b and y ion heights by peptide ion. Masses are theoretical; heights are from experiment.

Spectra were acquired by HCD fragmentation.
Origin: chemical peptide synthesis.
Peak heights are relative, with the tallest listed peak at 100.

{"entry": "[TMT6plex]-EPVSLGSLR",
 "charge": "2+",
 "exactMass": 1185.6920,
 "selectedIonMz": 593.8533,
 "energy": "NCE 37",
 "mass_to_charge": [175.12, 288.20, 359.21, 375.24, 414.75, 432.26, 456.27, 545.34, 555.33, 632.37, 642.37, 731.44, 755.45, 812.47, 828.49, 899.50, 1012.59],
 "relInt": [28.0, 3.0, 59.0, 1.0, 1.0, 4.0, 5.0, 5.0, 12.0, 11.0, 24.0, 5.0, 9.0, 17.0, 100.0, 19.0, 6.0],
 "annotation": ["y1+", "y2+", "b1+", "y3+", "y8++", "y4+", "b2+", "y5+", "b3+", "y6+", "b4+", "y7+", "b5+", "b6+", "y8+", "b7+", "b8+"]}

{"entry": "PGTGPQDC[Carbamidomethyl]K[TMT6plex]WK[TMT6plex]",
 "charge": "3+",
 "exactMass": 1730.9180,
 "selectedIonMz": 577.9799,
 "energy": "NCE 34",
 "mass_to_charge": [155.08, 256.13, 313.15, 376.28, 460.31, 540.33, 562.36, 597.84, 661.87, 710.39, 738.91, 789.43, 817.94],
 "relInt": [51.1, 28.9, 13.3, 55.6, 20.0, 95.6, 35.5, 82.2, 20.0, 53.3, 62.2, 100.0, 46.7],
 "annotation": ["b2+", "b3+", "b4+", "y1+", "y3++", "y4++", "y2+", "y5++", "y6++", "y7++", "y8++", "y9++", "y10++"]}

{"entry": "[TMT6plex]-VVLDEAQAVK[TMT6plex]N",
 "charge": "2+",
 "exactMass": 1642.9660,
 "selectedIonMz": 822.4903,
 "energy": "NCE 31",
 "mass_to_charge": [329.24, 428.31, 490.32, 541.39, 589.39, 656.42, 660.42, 756.46, 785.46, 788.48, 856.50, 859.52, 984.56, 988.56, 1055.59, 1103.59, 1154.66, 1216.67, 1315.74],
 "relInt": [100.0, 69.0, 47.0, 30.0, 17.0, 58.0, 18.0, 75.0, 19.0, 11.0, 13.0, 11.0, 9.0, 17.0, 9.0, 9.0, 8.0, 7.0, 5.0],
 "annotation": ["b1+", "b2+", "y2+", "b3+", "y3+", "b4+", "y4+", "b10++", "b5+", "y5+", "b6+", "y6+", "b7+", "y7+", "b8+", "y8+", "b9+", "y9+", "y10+"]}

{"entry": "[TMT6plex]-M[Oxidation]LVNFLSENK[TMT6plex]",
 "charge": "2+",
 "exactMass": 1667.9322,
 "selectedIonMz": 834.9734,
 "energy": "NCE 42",
 "mass_to_charge": [376.28, 377.21, 490.32, 589.36, 619.36, 703.40, 706.39, 819.48, 850.47, 966.55, 1080.59, 1179.66, 1292.74],
 "relInt": [83.0, 70.0, 100.0, 9.0, 43.0, 14.0, 95.0, 43.0, 7.0, 27.0, 31.0, 12.0, 8.0],
 "annotation": ["y1+", "b1+", "y2+", "b3+", "y3+", "b4+", "y4+", "y5+", "b5+", "y6+", "y7+", "y8+", "y9+"]}

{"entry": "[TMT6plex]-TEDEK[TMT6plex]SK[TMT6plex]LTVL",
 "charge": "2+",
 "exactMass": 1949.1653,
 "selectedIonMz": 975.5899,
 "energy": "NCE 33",
 "mass_to_charge": [231.17, 331.22, 460.26, 575.29, 623.93, 688.45, 704.33, 745.96, 753.44, 802.56, 809.98, 810.48, 860.51, 889.59, 910.04, 1061.59, 1148.62, 1246.85, 1375.89, 1490.92],
 "relInt": [2.0, 8.0, 10.0, 36.0, 11.0, 48.0, 7.0, 12.0, 35.0, 6.0, 50.0, 31.0, 76.0, 9.0, 100.0, 6.0, 3.0, 4.0, 13.0, 5.0],
 "annotation": ["y2+", "b1+", "b2+", "b3+", "y7++", "y8++", "b4+", "y9++", "b7++", "y5+", "b8++", "y10++", "b9++", "y6+", "b10++", "b5+", "b6+", "y7+", "y8+", "y9+"]}

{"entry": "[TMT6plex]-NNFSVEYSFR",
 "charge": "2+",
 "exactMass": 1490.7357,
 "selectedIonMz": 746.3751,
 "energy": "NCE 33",
 "mass_to_charge": [175.12, 322.19, 344.21, 409.22, 458.26, 572.28, 605.32, 692.36, 701.33, 791.42, 800.39, 887.43, 920.47, 1034.49, 1083.53, 1148.54, 1170.56, 1317.63],
 "relInt": [91.0, 10.0, 37.0, 10.0, 31.0, 73.0, 29.0, 45.0, 16.0, 50.0, 12.0, 24.0, 100.0, 24.0, 23.0, 27.0, 25.0, 23.0],
 "annotation": ["y1+", "y2+", "b1+", "y3+", "b2+", "y4+", "b3+", "b4+", "y5+", "b5+", "y6+", "y7+", "b6+", "y8+", "b7+", "y9+", "b8+", "b9+"]}

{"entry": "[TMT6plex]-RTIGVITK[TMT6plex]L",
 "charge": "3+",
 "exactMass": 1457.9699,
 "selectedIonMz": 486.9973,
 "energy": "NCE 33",
 "mass_to_charge": [132.10, 193.64, 244.16, 300.71, 329.22, 352.25, 378.75, 386.27, 435.29, 485.82, 486.84, 489.36, 590.41, 657.42, 703.49, 756.49, 802.56, 859.58, 869.58, 972.67],
 "relInt": [7.0, 3.0, 9.0, 2.0, 12.0, 2.0, 32.0, 4.0, 37.0, 21.0, 100.0, 56.0, 84.0, 3.0, 29.0, 17.0, 2.0, 4.0, 4.0, 4.0],
 "annotation": ["y1+", "b1++", "b2++", "b3++", "b4++", "y4++", "b5++", "b1+", "b6++", "b7++", "y7++", "y2+", "y3+", "b4+", "y4+", "b5+", "y5+", "y6+", "b6+", "y7+"]}

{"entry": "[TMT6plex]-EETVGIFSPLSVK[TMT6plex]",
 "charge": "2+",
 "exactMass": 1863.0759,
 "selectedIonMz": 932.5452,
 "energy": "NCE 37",
 "mass_to_charge": [359.21, 376.28, 475.34, 488.26, 562.38, 589.30, 638.40, 675.46, 688.37, 745.39, 772.51, 858.48, 859.55, 1005.55, 1006.61, 1092.58, 1119.70, 1176.72, 1189.63, 1275.79, 1302.71, 1376.84, 1389.75, 1488.81, 1505.88],
 "relInt": [39.0, 92.0, 31.0, 58.0, 58.0, 77.0, 1.0, 6.0, 52.0, 100.0, 90.0, 76.0, 48.0, 46.0, 49.0, 44.0, 9.0, 38.0, 2.0, 11.0, 9.0, 10.0, 7.0, 4.0, 6.0],
 "annotation": ["b1+", "y1+", "y2+", "b2+", "y3+", "b3+", "y10++", "y4+", "b4+", "b5+", "y5+", "b6+", "y6+", "b7+", "y7+", "b8+", "y8+", "y9+", "b9+", "y10+", "b10+", "y11+", "b11+", "b12+", "y12+"]}

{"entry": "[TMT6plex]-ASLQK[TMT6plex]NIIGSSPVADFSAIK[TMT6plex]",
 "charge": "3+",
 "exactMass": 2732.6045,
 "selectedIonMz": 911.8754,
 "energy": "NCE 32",
 "mass_to_charge": [301.21, 376.28, 388.24, 489.36, 493.82, 501.32, 550.85, 560.40, 588.84, 607.39, 629.38, 647.43, 663.93, 692.44, 735.96, 779.47, 794.50, 877.53, 909.52, 913.05, 970.56, 980.56, 1044.10, 1053.12, 1079.63, 1087.61, 1123.13, 1176.68, 1179.68, 1213.77, 1217.21, 1263.71, 1350.75, 1407.77, 1520.85],
 "relInt": [15.4, 69.2, 7.7, 30.8, 11.5, 7.7, 46.1, 26.9, 19.2, 96.1, 7.7, 34.6, 100.0, 38.5, 53.9, 92.3, 42.3, 34.6, 26.9, 19.2, 42.3, 26.9, 7.7, 3.8, 3.8, 7.7, 7.7, 30.8, 3.8, 3.8, 3.8, 7.7, 3.8, 15.4, 3.8],
 "annotation": ["b1+", "y1+", "b2+", "y2+", "b5++", "b3+", "b6++", "y3+", "y9++", "b7++", "b4+", "y4+", "b8++", "b9++", "b10++", "b11++", "y5+", "b13++", "y6+", "b14++", "b15++", "y7+", "b16++", "y16++", "y8+", "b17++", "b18++", "y9+", "b19++", "b7+", "y19++", "y10+", "y11+", "y12+", "y13+"]}

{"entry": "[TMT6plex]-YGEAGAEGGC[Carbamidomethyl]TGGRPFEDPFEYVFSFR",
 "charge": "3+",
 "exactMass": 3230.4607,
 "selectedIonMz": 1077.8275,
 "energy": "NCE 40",
 "mass_to_charge": [175.12, 322.19, 393.23, 409.22, 450.26, 556.29, 579.30, 650.33, 655.36, 707.36, 776.85, 778.39, 818.42, 907.44, 947.46, 963.44, 964.46, 975.46, 1020.95, 1025.99, 1069.48, 1094.53, 1143.01, 1163.02, 1181.51, 1191.58, 1207.53, 1227.54, 1282.56, 1289.06, 1291.57, 1306.61, 1327.09, 1396.60, 1420.12, 1435.65, 1529.18, 1679.77],
 "relInt": [17.0, 4.0, 12.0, 5.0, 6.0, 7.0, 20.0, 9.0, 4.0, 14.0, 6.0, 12.0, 15.0, 12.0, 5.0, 5.0, 6.0, 3.0, 43.0, 1.0, 1.0, 3.0, 2.0, 4.0, 3.0, 100.0, 9.0, 1.0, 2.0, 3.0, 1.0, 5.0, 2.0, 2.0, 1.0, 2.0, 1.0, 5.0],
 "annotation": ["y1+", "y2+", "b1+", "y3+", "b2+", "y4+", "b3+", "b4+", "y5+", "b5+", "b14++", "b6+", "y6+", "b7+", "y7+", "b17++", "b8+", "y16++", "b18++", "y17++", "b19++", "y8+", "b20++", "y20++", "b10+", "y9+", "b21++", "y21++", "b11+", "b22++", "y23++", "y10+", "y24++", "b13+", "y26++", "y11+", "b26++", "y13+"]}

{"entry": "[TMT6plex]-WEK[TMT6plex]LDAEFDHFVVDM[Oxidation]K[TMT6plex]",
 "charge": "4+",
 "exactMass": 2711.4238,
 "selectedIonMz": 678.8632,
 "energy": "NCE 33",
 "mass_to_charge": [319.67, 369.21, 376.28, 418.74, 451.78, 492.28, 508.32, 523.31, 560.80, 565.83, 577.30, 601.35, 626.33, 638.34, 659.35, 665.87, 692.37, 730.71, 737.41, 739.41, 791.89, 796.92, 836.47, 865.45, 983.54],
 "relInt": [2.0, 3.0, 10.0, 1.0, 2.0, 2.0, 2.0, 14.0, 4.0, 23.0, 100.0, 5.0, 52.0, 24.0, 33.0, 14.0, 8.0, 8.0, 23.0, 6.0, 1.0, 68.0, 12.0, 15.0, 2.0],
 "annotation": ["y3++", "y4++", "y1+", "y5++", "b3++", "y6++", "b4++", "y2+", "y7++", "b5++", "b10+++", "b6++", "b11+++", "y3+", "b12+++", "b7++", "b13+++", "b14+++", "y4+", "b8++", "y11++", "b9++", "y5+", "b10++", "y6+"]}

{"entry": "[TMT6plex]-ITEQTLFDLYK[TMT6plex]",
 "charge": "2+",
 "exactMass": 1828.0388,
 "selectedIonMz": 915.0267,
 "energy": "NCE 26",
 "mass_to_charge": [343.25, 376.28, 652.42, 914.52, 915.53, 1177.63, 1486.80],
 "relInt": [2.0, 1.0, 3.0, 22.0, 100.0, 2.0, 1.0],
 "annotation": ["b1+", "y1+", "y3+", "y5+", "b6+", "b8+", "y10+"]}